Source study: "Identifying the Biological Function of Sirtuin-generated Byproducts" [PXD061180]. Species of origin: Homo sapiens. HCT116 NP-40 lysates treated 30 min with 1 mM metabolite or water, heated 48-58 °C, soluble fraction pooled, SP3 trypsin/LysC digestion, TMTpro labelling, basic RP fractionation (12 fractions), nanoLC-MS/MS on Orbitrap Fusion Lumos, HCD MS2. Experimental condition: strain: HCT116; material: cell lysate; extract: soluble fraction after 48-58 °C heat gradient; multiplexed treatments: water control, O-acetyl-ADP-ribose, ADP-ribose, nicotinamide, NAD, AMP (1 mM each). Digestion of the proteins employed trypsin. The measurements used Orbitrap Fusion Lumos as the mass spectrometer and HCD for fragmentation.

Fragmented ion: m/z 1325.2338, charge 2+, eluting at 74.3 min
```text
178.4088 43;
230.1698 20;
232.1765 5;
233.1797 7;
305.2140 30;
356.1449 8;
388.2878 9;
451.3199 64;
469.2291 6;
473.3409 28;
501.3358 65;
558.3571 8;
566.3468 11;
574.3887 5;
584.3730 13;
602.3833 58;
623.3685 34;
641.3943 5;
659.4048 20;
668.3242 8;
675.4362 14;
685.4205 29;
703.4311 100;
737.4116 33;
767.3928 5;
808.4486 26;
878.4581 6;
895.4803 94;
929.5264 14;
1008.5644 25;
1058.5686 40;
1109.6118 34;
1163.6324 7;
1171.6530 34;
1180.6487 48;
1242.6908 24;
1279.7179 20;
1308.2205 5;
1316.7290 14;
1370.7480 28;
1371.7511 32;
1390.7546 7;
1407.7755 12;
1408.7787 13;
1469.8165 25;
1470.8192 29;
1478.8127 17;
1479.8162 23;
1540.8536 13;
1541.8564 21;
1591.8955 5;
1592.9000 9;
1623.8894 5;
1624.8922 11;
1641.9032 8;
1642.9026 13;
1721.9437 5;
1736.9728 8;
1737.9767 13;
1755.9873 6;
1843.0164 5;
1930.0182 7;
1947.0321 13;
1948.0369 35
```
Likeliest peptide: (tmtpro)-PVTTPEEIAQVATISANGDK(tmtpro)
Certainty: 0.99
Mods: a TMTpro tag on the N-terminus and a TMTpro tag on K20
Chemical formula: C103[13C]14H195N25[15N]4O39
Calculated monoisotopic mass: 2648.4518 Da
Bond coverage: 17 of 19
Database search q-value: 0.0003
Residues the ladder does not order: P1-V2, P5-E6
Fragment annotation: y1 451.32; y2 566.35; y3 623.37; y4 737.41; y5 808.45; y6 895.48; y7 1008.56; y8 1109.61; y9 1180.65; y10 1279.72; y11 1407.78; y12 1478.81; y13 1591.90; y16 1947.03; b2 501.34; b3 602.38; b4 703.43; b6 929.53; b7 1058.57; b8 1171.65; b9 1242.69; b10 1370.75; b11 1469.82; b12 1540.85; b13 1641.90; y6-NH3 878.46; y9-NH3 1163.63; y11-NH3 1390.75; y16-NH3 1930.02; b3-H2O 584.37; b4-H2O 685.42; b13-H2O 1623.89; b14-H2O 1736.97; a2 473.34; a3 574.39; a4 675.44; prec-NH3++ 1316.73; internal PEE 356.14; internal PEEI 469.23; internal PEEIAQ 668.32; whole tag 305.21; b10 M+1 1371.75; y11 M+1 1408.78; b11 M+1 1470.82; y12 M+1 1479.82; b12 M+1 1541.86; y13 M+1 1592.90; b13 M+1 1642.90; b14-H2O M+1 1737.98